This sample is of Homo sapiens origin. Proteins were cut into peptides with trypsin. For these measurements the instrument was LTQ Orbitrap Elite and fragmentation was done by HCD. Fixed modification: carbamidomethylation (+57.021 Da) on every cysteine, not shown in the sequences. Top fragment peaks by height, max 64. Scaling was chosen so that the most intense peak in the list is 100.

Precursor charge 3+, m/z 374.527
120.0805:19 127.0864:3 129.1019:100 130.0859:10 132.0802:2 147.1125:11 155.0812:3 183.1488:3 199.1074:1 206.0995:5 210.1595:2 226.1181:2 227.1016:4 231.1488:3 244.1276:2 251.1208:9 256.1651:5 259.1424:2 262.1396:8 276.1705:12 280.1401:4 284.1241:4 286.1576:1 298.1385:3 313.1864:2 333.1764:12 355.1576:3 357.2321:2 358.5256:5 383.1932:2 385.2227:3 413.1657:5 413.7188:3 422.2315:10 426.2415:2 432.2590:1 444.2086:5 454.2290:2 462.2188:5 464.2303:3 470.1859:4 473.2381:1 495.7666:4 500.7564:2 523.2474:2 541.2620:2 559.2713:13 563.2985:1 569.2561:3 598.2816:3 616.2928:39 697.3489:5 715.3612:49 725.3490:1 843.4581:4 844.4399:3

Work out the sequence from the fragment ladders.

Charge 3+ and m/z 374.527 put the neutral mass of the precursor at 1120.559 Da.

y series, C-terminal residue first, counted from water plus a proton (19.018):
y1 147.1125: +128.0947 = K
y2 262.1396: +115.0271 = D
y3 333.1764: +71.0368 = A
y4 462.2188: +129.0424 = E
y5 559.2713: +97.0525 = P
y6 616.2928: +57.0215 = G
y7 715.3612: +99.0684 = V
y8 843.4581: +128.0969 = K
Between the last y ion and the whole peptide (MH+): 278.11 = perhaps D + Y, or F + M (order unknown)

Sequence with mass gaps: <gap 278.11>KVGPEADK.

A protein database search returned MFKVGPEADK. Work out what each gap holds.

- MF: calculated 278.109, observed 278.11
Peptide mass: 1120.559 Da (calculated).

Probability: 99%
Annotated peaks: {"120.0805": "imm(F)", "127.0864": "internal GP-CO", "129.1019": "y(1)-H2O", "130.0859": "y(1)-NH3", "147.1125": "y(1)", "155.0812": "internal GP", "199.1074": "internal PE-CO", "227.1016": "internal PE", "244.1276": "y(2)-H2O", "251.1208": "a(2)", "262.1396": "y(2)", "276.1705": "internal FK", "280.1401": "y(5)²⁺", "284.1241": "internal GPE", "298.1385": "internal PEA", "333.1764": "y(3)", "355.1576": "internal GPEA", "383.1932": "internal VGPE", "413.1657": "internal PEAD", "413.7188": "y(8)-NH3²⁺", "422.2315": "y(8)²⁺", "432.2590": "internal FKVG", "444.2086": "y(4)-H2O", "462.2188": "y(4)", "495.7666": "y(9)²⁺", "541.2620": "y(5)-H2O", "559.2713": "y(5)", "563.2985": "b(5)", "598.2816": "y(6)-H2O", "616.2928": "y(6)", "697.3489": "y(7)-H2O", "715.3612": "y(7)", "843.4581": "y(8)"}